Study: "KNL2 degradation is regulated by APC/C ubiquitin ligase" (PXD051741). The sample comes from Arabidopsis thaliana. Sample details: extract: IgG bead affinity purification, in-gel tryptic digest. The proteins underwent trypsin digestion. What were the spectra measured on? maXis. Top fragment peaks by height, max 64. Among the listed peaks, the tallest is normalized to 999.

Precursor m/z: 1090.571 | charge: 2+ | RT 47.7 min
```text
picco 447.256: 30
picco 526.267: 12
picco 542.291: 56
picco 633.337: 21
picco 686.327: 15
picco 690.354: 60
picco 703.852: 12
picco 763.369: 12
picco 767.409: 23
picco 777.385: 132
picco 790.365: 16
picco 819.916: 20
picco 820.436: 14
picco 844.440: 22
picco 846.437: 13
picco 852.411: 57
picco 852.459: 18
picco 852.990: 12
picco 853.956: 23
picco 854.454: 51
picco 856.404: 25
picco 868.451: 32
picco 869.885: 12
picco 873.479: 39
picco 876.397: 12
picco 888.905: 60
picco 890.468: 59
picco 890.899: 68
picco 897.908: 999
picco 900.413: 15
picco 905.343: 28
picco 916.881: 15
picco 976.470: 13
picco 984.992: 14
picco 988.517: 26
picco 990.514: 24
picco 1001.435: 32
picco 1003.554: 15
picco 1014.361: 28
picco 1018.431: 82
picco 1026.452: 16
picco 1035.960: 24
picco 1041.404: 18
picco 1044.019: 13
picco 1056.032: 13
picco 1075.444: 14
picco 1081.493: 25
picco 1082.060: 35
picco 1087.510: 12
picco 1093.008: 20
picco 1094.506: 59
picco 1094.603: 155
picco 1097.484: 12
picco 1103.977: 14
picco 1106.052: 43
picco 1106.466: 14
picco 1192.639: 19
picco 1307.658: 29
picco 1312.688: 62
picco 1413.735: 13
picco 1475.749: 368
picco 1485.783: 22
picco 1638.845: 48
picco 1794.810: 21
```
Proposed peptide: LVSQNPQTPNLDPNSPAFLK
Chance of being right: 90%
Not ruled out: none found
Theoretical neutral mass: 2179.1273 Da; Share of listed intensity explained: 12%; Backbone bonds with an ion: 5 of 19
Annotation:
542.29	b5
767.41	b7
819.92	y15 2+
868.45	b8
873.48	y8
988.52	y9
1082.06	p-NH3 2+
1192.64	b11
1307.66	b12
1312.69	y12
1413.74	y13
1638.85	y15